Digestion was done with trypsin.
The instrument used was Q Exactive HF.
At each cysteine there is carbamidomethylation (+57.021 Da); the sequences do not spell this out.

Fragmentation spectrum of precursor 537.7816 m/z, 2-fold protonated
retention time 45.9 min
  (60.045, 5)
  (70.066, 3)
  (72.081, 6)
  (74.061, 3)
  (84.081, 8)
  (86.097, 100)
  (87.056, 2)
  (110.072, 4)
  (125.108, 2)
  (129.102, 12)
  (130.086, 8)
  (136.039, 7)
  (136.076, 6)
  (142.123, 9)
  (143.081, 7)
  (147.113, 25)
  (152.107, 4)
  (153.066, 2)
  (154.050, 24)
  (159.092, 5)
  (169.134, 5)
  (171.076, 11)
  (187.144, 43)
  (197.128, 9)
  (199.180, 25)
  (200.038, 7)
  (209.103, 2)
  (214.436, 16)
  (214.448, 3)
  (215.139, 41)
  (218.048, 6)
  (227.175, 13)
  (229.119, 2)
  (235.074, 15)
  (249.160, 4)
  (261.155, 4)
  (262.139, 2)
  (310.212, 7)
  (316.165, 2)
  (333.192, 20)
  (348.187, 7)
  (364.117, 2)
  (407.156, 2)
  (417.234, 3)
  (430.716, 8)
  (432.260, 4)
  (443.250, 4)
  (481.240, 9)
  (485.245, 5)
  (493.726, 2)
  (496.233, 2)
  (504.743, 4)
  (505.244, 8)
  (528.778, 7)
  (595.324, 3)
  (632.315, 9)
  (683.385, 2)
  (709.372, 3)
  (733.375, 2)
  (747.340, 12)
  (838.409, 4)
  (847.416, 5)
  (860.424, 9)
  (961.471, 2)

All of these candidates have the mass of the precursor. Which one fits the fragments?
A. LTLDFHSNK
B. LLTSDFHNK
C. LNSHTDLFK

Choose A, LTLDFHSNK. Per candidate, the matched b and y ions number 12 for A, 6 for B and 4 for C.

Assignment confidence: confident
Assignments:
- imm. S, 60.045
- imm. T, 74.061
- imm. K-NH3, 84.081
- imm. L/I, 86.097
- imm. N, 87.056
- imm. H, 110.072
- y1-H2O, 129.102
- y1-NH3, 130.086
- y1, 147.113
- a2, 187.144
- b2-H2O, 197.128
- b2, 215.139
- internal LD, 229.119
- y2, 261.155
- b3-H2O, 310.212
- y3, 348.187
- y7^2+, 430.716
- b4, 443.250
- y8^2+, 481.240
- y4, 485.245
- precursor-H2O^2+, 528.778
- y5, 632.315
- b6-H2O, 709.372
- y6, 747.340
- y7, 860.424
- y8, 961.471
Looks chimeric with: SM[Oxidation]ENYVWK, 2+, precursor 536.74. Ions: b2 235.074, y2 333.192, b3 364.117, y3 432.260, y4 595.324, y6 838.409